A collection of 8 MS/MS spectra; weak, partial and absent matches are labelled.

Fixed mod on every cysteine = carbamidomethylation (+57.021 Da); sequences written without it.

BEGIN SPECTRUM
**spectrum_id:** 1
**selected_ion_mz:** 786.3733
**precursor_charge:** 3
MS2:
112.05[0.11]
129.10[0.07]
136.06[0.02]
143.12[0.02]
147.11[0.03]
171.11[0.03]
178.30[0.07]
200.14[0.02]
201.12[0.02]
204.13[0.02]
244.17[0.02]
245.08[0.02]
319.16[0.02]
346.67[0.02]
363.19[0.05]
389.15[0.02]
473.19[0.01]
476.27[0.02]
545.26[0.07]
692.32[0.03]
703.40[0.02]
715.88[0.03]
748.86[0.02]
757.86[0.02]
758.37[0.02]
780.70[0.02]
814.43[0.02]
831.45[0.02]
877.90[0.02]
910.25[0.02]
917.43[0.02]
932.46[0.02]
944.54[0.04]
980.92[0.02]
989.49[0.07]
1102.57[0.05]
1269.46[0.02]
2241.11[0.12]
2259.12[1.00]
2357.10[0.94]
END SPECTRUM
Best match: RMS(ph)LETENEDKLQQVISEK
Conf.: possible
Other possibilities: RMSLET(ph)ENEDKLQQVISEK (unlikely)
The fragments leave the site open.
Observed mass: 2356.098 Da
Fragment matches (best match):
| m/z | ion |
|---|---|
| 129.10 | y1-H2O |
| 147.11 | y1 |
| 363.19 | y3 |
| 476.27 | y4 |
| 703.40 | y6 |
| 715.88 | y12 2+ |
| 780.70 | prec-NH3 3+ |
| 814.43 | y7-NH3 |
| 831.45 | y7 |
| 944.54 | y8 |
| 2357.10 | prec |

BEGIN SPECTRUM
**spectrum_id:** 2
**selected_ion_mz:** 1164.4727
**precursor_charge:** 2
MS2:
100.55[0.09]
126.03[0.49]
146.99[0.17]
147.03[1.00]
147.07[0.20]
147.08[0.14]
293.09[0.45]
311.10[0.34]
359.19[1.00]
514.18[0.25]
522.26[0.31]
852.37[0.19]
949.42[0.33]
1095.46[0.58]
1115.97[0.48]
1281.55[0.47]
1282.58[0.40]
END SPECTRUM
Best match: AFGSM(ox)ES(ph)LQSVDQSNEYPDK
Conf.: possible
Other possibilities: AFGS(ph)M(ox)ESLQSVDQSNEYPDK (unlikely)
The fragments leave the site open.
Source protein: Uncharacterized protein (A0A913YAF4)
Observed mass: 2326.931 Da
Fragment matches (best match):
| m/z | ion |
|---|---|
| 359.19 | y3 |
| 522.26 | y4 |
| 852.37 | y7 |
| 949.42 | b9-H3PO4 |
| 1095.46 | y9 |
| 1281.55 | y11 |

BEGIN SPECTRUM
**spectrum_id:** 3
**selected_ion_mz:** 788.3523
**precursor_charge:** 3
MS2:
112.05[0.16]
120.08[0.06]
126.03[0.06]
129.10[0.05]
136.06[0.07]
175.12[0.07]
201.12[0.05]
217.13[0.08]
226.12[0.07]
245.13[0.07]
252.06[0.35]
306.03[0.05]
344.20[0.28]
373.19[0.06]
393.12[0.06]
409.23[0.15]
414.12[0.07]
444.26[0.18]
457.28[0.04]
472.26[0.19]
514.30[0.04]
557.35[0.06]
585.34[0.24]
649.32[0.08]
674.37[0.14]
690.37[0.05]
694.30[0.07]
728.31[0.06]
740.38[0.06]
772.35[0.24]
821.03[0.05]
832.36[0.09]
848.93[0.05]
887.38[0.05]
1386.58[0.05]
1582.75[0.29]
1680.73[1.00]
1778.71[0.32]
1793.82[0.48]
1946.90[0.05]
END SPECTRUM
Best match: AGPFVLPQS(ph)PGSMQNPVS(ph)PHR
Conf.: likely
Other possibilities: AGPFVLPQSPGS(ph)MQNPVS(ph)PHR (unlikely)
The fragments leave the site open.
Source protein: Helicase domino-like (A0A913YSV1)
Observed mass: 2362.035 Da
Fragment matches (best match):
| m/z | ion |
|---|---|
| 120.08 | immonium F |
| 175.12 | y1 |
| 217.13 | internal-PF-CO |
| 226.12 | b3 |
| 245.13 | internal-PF |
| 344.20 | internal-PFV |
| 373.19 | b4 |
| 393.12 | internal-PQS(ph) |
| 409.23 | y3 |
| 444.26 | a5 |
| 457.28 | internal-PFVL |
| 472.26 | b5 |
| 557.35 | a6 |
| 585.34 | b6 |
| 674.37 | y6-H3PO4 |
| 728.31 | y13-H3PO4 2+ |
| 772.35 | y6 |
| 1680.73 | y15-H3PO4 |
| 1778.71 | y15 |
| 1793.82 | y16-H3PO4 |

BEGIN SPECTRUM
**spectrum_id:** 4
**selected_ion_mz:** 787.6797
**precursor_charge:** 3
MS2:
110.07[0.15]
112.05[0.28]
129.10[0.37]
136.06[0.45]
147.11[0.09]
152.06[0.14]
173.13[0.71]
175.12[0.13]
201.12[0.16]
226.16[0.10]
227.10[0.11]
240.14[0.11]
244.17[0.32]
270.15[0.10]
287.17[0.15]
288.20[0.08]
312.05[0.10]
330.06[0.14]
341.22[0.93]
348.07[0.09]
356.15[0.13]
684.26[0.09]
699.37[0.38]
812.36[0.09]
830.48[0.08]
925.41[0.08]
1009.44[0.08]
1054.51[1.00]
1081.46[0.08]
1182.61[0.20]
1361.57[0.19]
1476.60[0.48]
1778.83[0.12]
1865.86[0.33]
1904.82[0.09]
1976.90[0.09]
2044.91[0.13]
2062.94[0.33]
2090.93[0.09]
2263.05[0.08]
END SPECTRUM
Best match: SIS(ph)QSSDEHQKPEEPSSSPPK
Conf.: likely
Other possibilities: SISQS(ph)SDEHQKPEEPSSSPPK (unlikely); SISQSS(ph)DEHQKPEEPSSSPPK (unlikely)
The fragments leave the site open.
Source protein: Rhodanese domain-containing protein (A0A913Y0Y3)
Observed mass: 2360.017 Da
Fragment matches (best match):
| m/z | ion |
|---|---|
| 110.07 | immonium H |
| 129.10 | y1-H2O |
| 147.11 | y1 |
| 173.13 | a2 |
| 201.12 | b2 |
| 226.16 | y2-H2O |
| 227.10 | internal-PE |
| 244.17 | y2 |
| 270.15 | b3-H3PO4 |
| 341.22 | y3 |
| 356.15 | internal-PEE |
| 699.37 | y7 |
| 1054.51 | y10 |
| 1081.46 | b10-H3PO4 |
| 1182.61 | y11 |
| 1778.83 | y16 |
| 1865.86 | y17 |
| 1976.90 | y18-NH3 |
| 2062.94 | y19-H3PO4 |

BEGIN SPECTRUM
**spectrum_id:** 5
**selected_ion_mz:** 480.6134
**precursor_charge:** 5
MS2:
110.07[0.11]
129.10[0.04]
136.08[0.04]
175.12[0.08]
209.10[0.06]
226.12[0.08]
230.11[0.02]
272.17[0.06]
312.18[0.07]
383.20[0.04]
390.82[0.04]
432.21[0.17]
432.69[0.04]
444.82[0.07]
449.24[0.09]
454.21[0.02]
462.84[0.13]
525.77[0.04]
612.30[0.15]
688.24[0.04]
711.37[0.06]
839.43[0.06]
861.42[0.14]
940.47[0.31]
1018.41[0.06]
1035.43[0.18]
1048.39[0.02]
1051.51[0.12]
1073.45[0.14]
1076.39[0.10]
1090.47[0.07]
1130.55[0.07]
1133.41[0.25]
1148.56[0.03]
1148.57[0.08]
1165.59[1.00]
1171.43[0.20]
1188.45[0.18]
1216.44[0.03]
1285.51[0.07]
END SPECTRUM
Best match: HANRNSS(ph)DNGTPQTQVYHHR
Conf.: possible
Other possibilities: HANRNS(ph)SDNGTPQTQVYHHR (possible)
The fragments leave the site open.
Observed mass: 2398.031 Da
Fragment matches (best match):
| m/z | ion |
|---|---|
| 110.07 | immonium H |
| 136.08 | immonium Y |
| 175.12 | y1 |
| 209.10 | b2 |
| 226.12 | internal-PQ |
| 230.11 | internal-QT |
| 312.18 | y2 |
| 432.21 | y3-NH3 |
| 432.69 | b8-H3PO4 2+ |
| 449.24 | y3 |
| 525.77 | y8-H2O 2+ |
| 612.30 | y4 |
| 711.37 | y5 |
| 839.43 | y6 |
| 940.47 | y7 |
| 1035.43 | b10-H3PO4 |
| 1048.39 | a9 |
| 1051.51 | y8-NH3 |
| 1076.39 | b9 |
| 1133.41 | b10 |
| 1148.56 | y9-NH3 |
| 1165.59 | y9 |
| 1216.44 | b11-H2O |

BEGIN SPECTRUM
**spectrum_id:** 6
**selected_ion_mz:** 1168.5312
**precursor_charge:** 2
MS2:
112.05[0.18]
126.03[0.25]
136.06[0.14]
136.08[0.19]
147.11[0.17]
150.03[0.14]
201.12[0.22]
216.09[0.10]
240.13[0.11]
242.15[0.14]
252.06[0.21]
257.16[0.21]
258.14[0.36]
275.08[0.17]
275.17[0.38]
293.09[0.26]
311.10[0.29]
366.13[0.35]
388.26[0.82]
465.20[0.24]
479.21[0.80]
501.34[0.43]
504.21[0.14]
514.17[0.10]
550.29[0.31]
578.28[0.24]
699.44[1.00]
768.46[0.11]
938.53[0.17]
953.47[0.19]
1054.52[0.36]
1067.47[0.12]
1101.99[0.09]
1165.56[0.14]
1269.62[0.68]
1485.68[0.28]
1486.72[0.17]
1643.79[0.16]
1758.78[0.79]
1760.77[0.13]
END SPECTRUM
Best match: LSYDVGSESESQTSS(ph)PTLIQK
Conf.: probable
Molecular formula: C95H155N24O42P
Observed mass: 2335.048 Da
Fragment matches:
| m/z | ion |
|---|---|
| 136.08 | immonium Y |
| 147.11 | y1 |
| 201.12 | b2 |
| 242.15 | internal-IQ |
| 257.16 | y2-H2O |
| 258.14 | y2-NH3 |
| 275.17 | y2 |
| 366.13 | internal-SYD |
| 388.26 | y3 |
| 465.20 | internal-SYDV |
| 479.21 | b4 |
| 501.34 | y4 |
| 550.29 | a5 |
| 578.28 | b5 |
| 699.44 | y6 |
| 768.46 | y7-H3PO4 |
| 953.47 | y8 |
| 1054.52 | y9 |
| 1165.56 | y10-NH3 |
| 1269.62 | y11 |
| 1485.68 | y13 |
| 1758.78 | y16 |

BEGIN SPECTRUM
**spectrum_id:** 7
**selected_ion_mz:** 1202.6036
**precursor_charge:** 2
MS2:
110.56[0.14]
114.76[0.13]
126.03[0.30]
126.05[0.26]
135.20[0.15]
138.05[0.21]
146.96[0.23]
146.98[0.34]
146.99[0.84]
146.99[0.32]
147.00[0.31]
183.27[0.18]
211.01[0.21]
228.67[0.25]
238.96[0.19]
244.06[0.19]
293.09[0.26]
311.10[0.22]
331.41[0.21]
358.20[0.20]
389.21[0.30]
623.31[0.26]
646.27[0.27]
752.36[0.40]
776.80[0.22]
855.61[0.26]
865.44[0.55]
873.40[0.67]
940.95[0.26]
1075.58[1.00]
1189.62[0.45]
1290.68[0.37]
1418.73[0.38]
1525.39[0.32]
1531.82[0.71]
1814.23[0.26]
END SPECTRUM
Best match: SGGSLEDQVIQTNPILEAYGNAK
Conf.: probable
Molecular formula: C103H166N28O38
Observed mass: 2403.193 Da
Fragment matches:
| m/z | ion |
|---|---|
| 389.21 | y4 |
| 623.31 | y6 |
| 646.27 | b7 |
| 752.36 | y7 |
| 865.44 | y8 |
| 873.40 | b9 |
| 1075.58 | y10 |
| 1189.62 | y11 |
| 1290.68 | y12 |
| 1418.73 | y13 |
| 1531.82 | y14 |

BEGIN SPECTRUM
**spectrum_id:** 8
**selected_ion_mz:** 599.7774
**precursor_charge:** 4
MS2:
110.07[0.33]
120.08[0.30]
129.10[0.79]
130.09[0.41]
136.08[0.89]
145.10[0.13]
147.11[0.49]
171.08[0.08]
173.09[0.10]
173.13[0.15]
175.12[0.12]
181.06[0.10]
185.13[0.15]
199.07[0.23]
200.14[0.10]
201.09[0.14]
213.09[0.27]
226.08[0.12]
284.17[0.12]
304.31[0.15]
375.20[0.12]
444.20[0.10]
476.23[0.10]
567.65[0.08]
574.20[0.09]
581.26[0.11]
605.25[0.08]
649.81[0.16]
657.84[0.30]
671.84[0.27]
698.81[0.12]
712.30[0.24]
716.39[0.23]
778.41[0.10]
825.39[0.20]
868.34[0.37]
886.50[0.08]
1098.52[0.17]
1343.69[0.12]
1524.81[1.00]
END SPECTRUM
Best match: YSRS(ph)PNTVIAESSVLMHCHK
Conf.: likely
Other possibilities: YS(ph)RSPNTVIAESSVLMHCHK (unlikely)
The fragments leave the site open.
Source protein: GDP-fucose pyrophosphorylase domain-containing protein (A0A913YMJ3)
Observed mass: 2395.080 Da
Fragment matches (best match):
| m/z | ion |
|---|---|
| 110.07 | immonium H |
| 129.10 | y1-H2O |
| 130.09 | y1-NH3 |
| 136.08 | immonium Y |
| 147.11 | y1 |
| 173.09 | internal-AE-CO |
| 185.13 | internal-IA |
| 201.09 | internal-AE |
| 284.17 | y2 |
| 444.20 | y3 |
| 476.23 | b4-H3PO4 |
| 574.20 | b4 |
| 581.26 | y4 |
| 649.81 | y11 2+ |
| 712.30 | y5 |
| 825.39 | y6 |
| 868.34 | b7-H2O |
| 1098.52 | y9 |

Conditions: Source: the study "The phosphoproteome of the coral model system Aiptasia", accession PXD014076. The material is from Exaiptasia diaphana. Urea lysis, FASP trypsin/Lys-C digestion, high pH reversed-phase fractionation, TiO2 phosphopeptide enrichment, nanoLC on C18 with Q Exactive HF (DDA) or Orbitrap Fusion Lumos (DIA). Peptides were generated by digestion with trypsin. Fragment m/z values are singly charged equivalents where a charge could be assigned, and as recorded otherwise.